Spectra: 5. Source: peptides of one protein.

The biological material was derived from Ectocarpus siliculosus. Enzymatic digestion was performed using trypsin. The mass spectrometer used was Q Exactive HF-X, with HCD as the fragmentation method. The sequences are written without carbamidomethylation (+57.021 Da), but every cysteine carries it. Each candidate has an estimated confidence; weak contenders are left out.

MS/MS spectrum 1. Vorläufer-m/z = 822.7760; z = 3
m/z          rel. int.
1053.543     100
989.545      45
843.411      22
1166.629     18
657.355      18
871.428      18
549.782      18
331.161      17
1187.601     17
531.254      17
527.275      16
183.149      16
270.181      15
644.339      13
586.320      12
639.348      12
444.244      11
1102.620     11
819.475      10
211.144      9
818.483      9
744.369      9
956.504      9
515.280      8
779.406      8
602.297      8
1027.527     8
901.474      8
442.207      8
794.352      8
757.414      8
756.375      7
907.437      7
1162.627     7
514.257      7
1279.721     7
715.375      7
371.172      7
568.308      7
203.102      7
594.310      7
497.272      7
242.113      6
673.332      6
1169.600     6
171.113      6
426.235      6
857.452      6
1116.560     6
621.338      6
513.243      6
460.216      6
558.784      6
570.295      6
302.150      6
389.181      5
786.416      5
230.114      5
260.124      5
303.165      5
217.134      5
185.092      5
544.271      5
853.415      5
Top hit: TTGAIAAAPFGSAAILPISWM(+15.99)YIK
ID confidence: confident
Explained peaks: 570.295 [y4+], 756.375 [y5+], 843.411 [y6+], 1053.543 [y8+], 527.275 [y8++], 1166.629 [y9+], 1279.721 [y10+], 203.102 [b2+], 260.124 [b3+], 331.161 [b4+], 444.244 [b5+], 515.280 [b6+], 586.320 [b7+], 657.355 [b8+], 901.474 [b10+], 1116.560 [b13+], 1187.601 [b14+], 779.406 [y6-CH4SO+], 989.545 [y8-CH4SO+], 185.092 [b2-H2O+], 242.113 [b3-H2O+], 426.235 [b5-H2O+], 497.272 [b6-H2O+], 568.308 [b7-H2O+], 639.348 [b8-H2O+], 1027.527 [b12-H2O+], 1169.600 [b14-H2O+], 303.165 [a4+], 183.149 [int LP-CO], 211.144 [int LP], 230.114 [int TGA], 302.150 [int PFG], 389.181 [int PFGS], 460.216 [int PFGSA], 531.254 [int PFGSAA], 794.352 [int PISWM(+15.99)Y]

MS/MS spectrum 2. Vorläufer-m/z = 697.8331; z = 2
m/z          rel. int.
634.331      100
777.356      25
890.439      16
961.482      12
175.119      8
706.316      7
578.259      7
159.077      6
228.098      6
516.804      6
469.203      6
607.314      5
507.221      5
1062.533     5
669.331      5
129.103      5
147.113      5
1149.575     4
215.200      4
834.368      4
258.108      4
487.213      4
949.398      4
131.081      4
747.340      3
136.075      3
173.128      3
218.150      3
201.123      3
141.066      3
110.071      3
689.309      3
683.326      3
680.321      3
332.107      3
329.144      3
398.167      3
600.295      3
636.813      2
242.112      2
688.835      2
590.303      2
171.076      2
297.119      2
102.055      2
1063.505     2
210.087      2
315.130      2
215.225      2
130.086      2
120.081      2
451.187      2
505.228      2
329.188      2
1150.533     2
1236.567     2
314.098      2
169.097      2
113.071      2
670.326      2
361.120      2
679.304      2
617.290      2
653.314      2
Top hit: GTSSTAIAQACEAK
ID confidence: confident
Explained peaks: 147.113 [y1+], 218.150 [y2+], 507.221 [y4+], 578.259 [y5+], 706.316 [y6+], 777.356 [y7+], 890.439 [y8+], 961.482 [y9+], 1062.533 [y10+], 1149.575 [y11+], 1236.567 [y12+], 669.331 [y13++], 159.077 [b2+], 505.228 [b6+], 129.103 [y1-H2O+], 130.086 [y1-NH3+], 201.123 [y2-NH3+], 329.188 [y3-H2O+], 141.066 [b2-H2O+], 228.098 [b3-H2O+], 315.130 [b4-H2O+], 487.213 [b6-H2O+], 600.295 [b7-H2O+], 131.081 [a2+], 688.835 [precursor-H2O++], 689.309 [precursor-NH3++], 361.120 [int ACE], 102.055 [E immonium]

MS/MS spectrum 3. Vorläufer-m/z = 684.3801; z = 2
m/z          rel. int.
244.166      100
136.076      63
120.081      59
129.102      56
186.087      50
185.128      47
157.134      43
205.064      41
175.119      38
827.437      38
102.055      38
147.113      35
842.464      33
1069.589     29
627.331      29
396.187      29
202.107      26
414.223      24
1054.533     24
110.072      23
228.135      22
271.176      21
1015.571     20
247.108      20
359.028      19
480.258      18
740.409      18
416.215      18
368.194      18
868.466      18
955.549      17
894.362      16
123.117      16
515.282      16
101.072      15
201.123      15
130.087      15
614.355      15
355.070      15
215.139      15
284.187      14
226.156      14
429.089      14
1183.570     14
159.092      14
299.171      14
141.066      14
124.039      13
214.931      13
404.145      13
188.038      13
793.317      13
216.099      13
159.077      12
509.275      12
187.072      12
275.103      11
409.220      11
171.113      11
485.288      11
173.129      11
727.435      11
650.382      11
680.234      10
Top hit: GGALNLDIVVGDPK
ID confidence: confident
Explained peaks: 147.113 [y1+], 244.166 [y2+], 416.215 [y4+], 515.282 [y5+], 614.355 [y6+], 727.435 [y7+], 842.464 [y8+], 955.549 [y9+], 1069.589 [y10+], 186.087 [b3+], 299.171 [b4+], 129.102 [y1-H2O+], 130.087 [y1-NH3+], 226.156 [y2-H2O+], 396.187 [b5-NH3+], 509.275 [b6-NH3+], 271.176 [a4+]
Probably mixed in: LAEGEQLFASFR (2+, m/z 684.35): 175.119 [y1+], 185.128 [b2+], 409.220 [y3+], 480.258 [y4+], 740.409 [y6+], 868.466 [y7+], 1054.533 [y9+], 1183.570 [y10+]

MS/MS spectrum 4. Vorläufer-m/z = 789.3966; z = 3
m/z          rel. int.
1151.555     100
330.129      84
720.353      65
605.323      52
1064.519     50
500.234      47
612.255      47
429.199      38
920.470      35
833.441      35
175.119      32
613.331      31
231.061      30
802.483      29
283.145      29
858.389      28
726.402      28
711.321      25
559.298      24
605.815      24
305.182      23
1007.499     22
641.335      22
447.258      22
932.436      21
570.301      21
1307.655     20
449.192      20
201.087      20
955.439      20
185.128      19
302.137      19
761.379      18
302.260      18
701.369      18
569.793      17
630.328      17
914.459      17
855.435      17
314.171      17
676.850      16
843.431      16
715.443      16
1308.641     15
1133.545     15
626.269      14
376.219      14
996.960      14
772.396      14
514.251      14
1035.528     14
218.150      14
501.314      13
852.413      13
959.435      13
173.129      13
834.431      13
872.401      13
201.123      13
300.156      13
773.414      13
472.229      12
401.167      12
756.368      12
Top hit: DDVVALLEGFGVSGSSLDSAAASAK
ID confidence: confident
Explained peaks: 218.150 [y2+], 305.182 [y3+], 376.219 [y4+], 447.258 [y5+], 605.323 [y7+], 720.353 [y8+], 833.441 [y9+], 920.470 [y10+], 1007.499 [y11+], 1064.519 [y12+], 1151.555 [y13+], 1307.655 [y15+], 756.368 [y17++], 231.061 [b2+], 330.129 [b3+], 429.199 [b4+], 500.234 [b5+], 726.402 [b7+], 855.435 [b8+], 201.123 [y2-NH3+], 1133.545 [y13-H2O+], 302.137 [a3+], 185.128 [int AL], 300.156 [int LEG], 314.171 [int DVV]

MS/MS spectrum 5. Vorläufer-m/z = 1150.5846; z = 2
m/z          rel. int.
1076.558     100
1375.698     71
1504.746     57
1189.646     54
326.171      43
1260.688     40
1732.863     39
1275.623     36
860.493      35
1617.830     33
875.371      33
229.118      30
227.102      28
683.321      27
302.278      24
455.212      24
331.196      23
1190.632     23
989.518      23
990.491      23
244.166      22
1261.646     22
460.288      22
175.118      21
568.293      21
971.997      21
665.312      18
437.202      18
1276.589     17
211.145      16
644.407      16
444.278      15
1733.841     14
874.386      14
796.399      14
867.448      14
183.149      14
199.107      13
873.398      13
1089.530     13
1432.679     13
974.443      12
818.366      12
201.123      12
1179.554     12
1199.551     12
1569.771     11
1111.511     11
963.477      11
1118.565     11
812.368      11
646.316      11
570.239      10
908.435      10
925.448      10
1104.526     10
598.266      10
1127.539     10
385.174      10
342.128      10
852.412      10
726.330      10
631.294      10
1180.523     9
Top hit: LDEPLDLEDALSESEALTAIR
ID confidence: confident
Explained peaks: 175.118 [y1+], 460.288 [y4+], 644.407 [y6+], 860.493 [y8+], 989.518 [y9+], 1076.558 [y10+], 1189.646 [y11+], 1260.688 [y12+], 1375.698 [y13+], 1504.746 [y14+], 1617.830 [y15+], 1732.863 [y16+], 971.997 [y18++], 229.118 [b2+], 455.212 [b4+], 568.293 [b5+], 683.321 [b6+], 796.399 [b7+], 925.448 [b8+], 1111.511 [b10+], 963.477 [y18-NH3++], 437.202 [b4-H2O+], 665.312 [b6-H2O+], 201.123 [a2+], 183.149 [int PL-CO], 199.107 [int EP-CO], 211.145 [int PL], 227.102 [int EP], 326.171 [int PLD], 342.128 [int DEP]

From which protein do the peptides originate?
Glycine cleavage system P protein (Esi_0221_0023, D7FRW0).

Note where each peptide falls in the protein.
LDEPLDLEDALSESEALTAIR (83-103), GGALNLDIVVGDPK (221-234), GTSSTAIAQACEAK (430-443), DDVVALLEGFGVSGSSLDSAAASAK (466-490), TTGAIAAAPFGSAAILPISWMYIK (783-806).

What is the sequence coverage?
Covered residues: 98/1000 (10%).